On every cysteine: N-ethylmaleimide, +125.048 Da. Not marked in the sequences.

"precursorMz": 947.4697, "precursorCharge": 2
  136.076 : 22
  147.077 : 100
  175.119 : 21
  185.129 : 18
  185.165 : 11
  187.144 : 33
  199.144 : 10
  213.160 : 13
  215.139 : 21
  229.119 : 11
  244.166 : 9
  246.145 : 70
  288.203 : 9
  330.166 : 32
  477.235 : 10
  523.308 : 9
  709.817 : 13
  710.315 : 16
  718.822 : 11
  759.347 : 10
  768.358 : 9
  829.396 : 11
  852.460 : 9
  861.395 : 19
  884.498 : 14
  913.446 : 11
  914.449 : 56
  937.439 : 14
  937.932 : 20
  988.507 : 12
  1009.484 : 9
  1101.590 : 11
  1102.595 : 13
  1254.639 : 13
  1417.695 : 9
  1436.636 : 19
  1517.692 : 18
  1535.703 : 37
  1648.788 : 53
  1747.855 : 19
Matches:
1) TLDFYSVQEHDTVLVQ (prob. 0.99)
Formula: C85H128N20O29
Bond coverage: 8 of 15
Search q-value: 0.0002
From protein: Tubulin-specific chaperone E (Tbce, A1Z6J5)
Observed mass: 1892.925 Da
Residues whose order the peaks leave open: T1-L2, S6-T12
Fragment assignments:
  136.076 : 22 "imm(Y)"
  147.077 : 100 "y1"
  175.119 : 21 "n/a"
  185.129 : 18 "n/a"
  185.165 : 11 "VL-28 internal"
  187.144 : 33 "a2"
  199.144 : 10 "n/a"
  213.160 : 13 "VL internal"
  215.139 : 21 "b2"
  229.119 : 11 "y2-17"
  244.166 : 9 "n/a"
  246.145 : 70 "y2"
  288.203 : 9 "n/a"
  330.166 : 32 "b3"
  477.235 : 10 "b4"
  523.308 : 9 "n/a"
  709.817 : 13 "b12-18^2+"
  710.315 : 16 "b12-17^2+"
  718.822 : 11 "b12^2+"
  759.347 : 10 "b13-18^2+"
  768.358 : 9 "b13^2+"
  829.396 : 11 "n/a"
  852.460 : 9 "n/a"
  861.395 : 19 "n/a"
  884.498 : 14 "n/a"
  913.446 : 11 "n/a"
  914.449 : 56 "n/a"
  937.439 : 14 "b8-17"
  937.932 : 20 "n/a"
  988.507 : 12 "n/a"
  1009.484 : 9 "n/a"
  1101.590 : 11 "n/a"
  1102.595 : 13 "n/a"
  1254.639 : 13 "y11"
  1417.695 : 9 "y12"
  1436.636 : 19 "b12"
  1517.692 : 18 "b13-18"
  1535.703 : 37 "b13"
  1648.788 : 53 "b14"
  1747.855 : 19 "b15"

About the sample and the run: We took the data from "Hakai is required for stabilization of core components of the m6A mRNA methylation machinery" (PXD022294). Source organism: Drosophila melanogaster. Conditions of this sample: strain: S2R+; material: cells; silac mix: Hakai knockdown (heavy) vs lacZ control knockdown (light), forward. Protein cleavage by trypsin. Data were collected with HCD fragmentation on Q Exactive Plus.